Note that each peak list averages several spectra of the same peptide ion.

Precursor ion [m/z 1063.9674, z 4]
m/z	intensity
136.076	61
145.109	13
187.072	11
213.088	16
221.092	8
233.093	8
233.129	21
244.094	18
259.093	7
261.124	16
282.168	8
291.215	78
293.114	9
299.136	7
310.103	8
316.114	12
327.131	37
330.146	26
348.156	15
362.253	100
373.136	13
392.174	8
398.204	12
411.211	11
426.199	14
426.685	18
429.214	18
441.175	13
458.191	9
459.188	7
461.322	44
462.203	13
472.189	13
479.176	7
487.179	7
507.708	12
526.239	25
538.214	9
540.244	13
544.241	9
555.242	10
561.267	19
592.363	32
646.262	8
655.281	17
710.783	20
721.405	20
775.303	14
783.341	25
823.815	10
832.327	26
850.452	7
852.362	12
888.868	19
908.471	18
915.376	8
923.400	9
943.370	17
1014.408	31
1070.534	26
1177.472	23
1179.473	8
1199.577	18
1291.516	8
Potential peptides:
1. [iTRAQ4plex]-HEDEQC[Carbamidomethyl]AYNEENIYEPYSVNPDNVEYGEEMVAK[iTRAQ4plex] [99%]
Matched intensity: 87% | Backbone bonds with an ion: 21 of 32 | Residues the ladder does not order: Y14-V24, Y26-G27
Identified fragments:
m/z 291.22: y1
m/z 362.25: y2
m/z 461.32: y3
m/z 592.36: y4
m/z 721.41: y5
m/z 850.45: y6
m/z 1070.53: y8
m/z 1199.58: y9
m/z 282.17: b1
m/z 411.21: b2
m/z 526.24: b3
m/z 655.28: b4
m/z 783.34: b5
m/z 392.17: b5(2+)
m/z 943.37: b6
m/z 472.19: b6(2+)
m/z 1014.41: b7
m/z 507.71: b7(2+)
m/z 1177.47: b8
m/z 1291.52: b9
m/z 646.26: b9(2+)
m/z 710.78: b10(2+)
m/z 775.30: b11(2+)
m/z 832.33: b12(2+)
m/z 888.87: b13(2+)
m/z 823.82: b12-NH3(2+)
m/z 915.38: a6
m/z 187.07: GE internal
m/z 213.09: PD internal
m/z 221.09: YG internal
m/z 233.13: PY-CO internal
m/z 244.09: NE internal
m/z 259.09: EE internal
m/z 261.12: PY internal
m/z 293.11: YE internal
m/z 316.11: GEE internal
m/z 327.13: NPD internal
m/z 330.15: PYS-H2O internal
m/z 348.16: PYS internal
m/z 373.14: DEQ internal
m/z 398.20: SVNP internal
m/z 426.20: VNPD internal
m/z 441.18: NPDN internal
m/z 458.19: DNVE internal
m/z 479.18: EYGE internal
m/z 487.18: NEEN internal
m/z 555.24: PDNVE internal
m/z 561.27: PYSVN internal
m/z 136.08: imm(Y)
m/z 145.11: intact tag

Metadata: Origin (species): Plasmodium falciparum. Method used for fragmentation: HCD.